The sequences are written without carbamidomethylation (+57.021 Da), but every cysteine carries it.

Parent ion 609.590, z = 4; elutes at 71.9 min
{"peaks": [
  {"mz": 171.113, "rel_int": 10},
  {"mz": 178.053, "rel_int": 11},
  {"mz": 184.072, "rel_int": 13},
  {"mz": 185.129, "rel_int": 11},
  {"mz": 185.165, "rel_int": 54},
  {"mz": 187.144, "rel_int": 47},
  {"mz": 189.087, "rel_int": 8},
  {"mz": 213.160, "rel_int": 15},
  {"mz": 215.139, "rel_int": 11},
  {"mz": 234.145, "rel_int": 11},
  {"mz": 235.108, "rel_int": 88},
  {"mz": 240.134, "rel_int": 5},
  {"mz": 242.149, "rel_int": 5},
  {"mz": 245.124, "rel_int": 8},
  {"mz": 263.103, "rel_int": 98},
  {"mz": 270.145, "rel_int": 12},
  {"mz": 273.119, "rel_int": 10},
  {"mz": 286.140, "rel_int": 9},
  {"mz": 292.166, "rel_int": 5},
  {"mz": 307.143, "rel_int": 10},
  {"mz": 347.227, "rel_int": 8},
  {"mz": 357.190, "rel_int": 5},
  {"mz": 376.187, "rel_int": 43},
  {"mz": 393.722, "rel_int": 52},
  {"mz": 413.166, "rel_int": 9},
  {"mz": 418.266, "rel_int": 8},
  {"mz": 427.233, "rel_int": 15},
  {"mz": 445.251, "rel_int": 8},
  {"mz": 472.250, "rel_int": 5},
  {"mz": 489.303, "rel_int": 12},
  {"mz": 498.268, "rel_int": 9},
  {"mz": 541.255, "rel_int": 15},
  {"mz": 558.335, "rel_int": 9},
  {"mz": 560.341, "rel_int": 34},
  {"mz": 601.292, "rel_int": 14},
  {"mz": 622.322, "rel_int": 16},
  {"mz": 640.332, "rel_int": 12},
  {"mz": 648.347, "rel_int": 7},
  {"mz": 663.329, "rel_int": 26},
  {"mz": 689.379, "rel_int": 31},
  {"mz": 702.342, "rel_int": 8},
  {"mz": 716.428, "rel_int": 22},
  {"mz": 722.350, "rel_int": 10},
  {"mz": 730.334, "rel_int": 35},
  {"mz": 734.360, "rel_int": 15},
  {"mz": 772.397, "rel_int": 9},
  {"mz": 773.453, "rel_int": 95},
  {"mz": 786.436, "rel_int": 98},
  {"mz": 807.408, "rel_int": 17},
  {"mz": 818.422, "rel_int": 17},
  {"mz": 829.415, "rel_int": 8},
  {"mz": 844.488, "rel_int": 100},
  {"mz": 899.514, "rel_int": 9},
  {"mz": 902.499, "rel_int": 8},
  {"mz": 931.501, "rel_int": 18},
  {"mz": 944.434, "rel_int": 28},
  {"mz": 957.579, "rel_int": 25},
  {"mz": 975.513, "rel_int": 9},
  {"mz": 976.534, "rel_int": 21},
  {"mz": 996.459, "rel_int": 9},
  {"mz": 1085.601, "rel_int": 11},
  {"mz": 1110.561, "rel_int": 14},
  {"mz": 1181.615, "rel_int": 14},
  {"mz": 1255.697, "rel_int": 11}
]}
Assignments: 185.165 (a(2)); 213.160 (b(2)); 273.119 (internal GSGA); 357.190 (internal GLW); 393.722 (y(7)^2+); 413.166 (internal PEGE); 560.341 (y(5)); 640.332 (internal PEGEKV); 689.379 (y(6)); 772.397 (b(9)-H2O); 786.436 (y(7)); 899.514 (y(8)); 902.499 (y(16)^2+); 1085.601 (y(9)); 1255.697 (y(11))
Putative peptide: VLGSGAFGTVYKGLWIPEGEKVK
Estimated confidence: 90%
Modified residues: none
Formula: C115H179N27O31
Share of listed intensity explained: 26%
Bonds covered: 8 of 22
From protein: Epidermal growth factor receptor (EGFR, P00533)
Protein's organism: Homo sapiens

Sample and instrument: The sample was taken from Homo sapiens. The sample: material: cells; genotype: EGFR Y998A; treatment: EGF; extract: EGFR immunoprecipitate; method: AP-MS, Q Exactive. Peptides were generated by digestion with trypsin. Fragmentation method: HCD.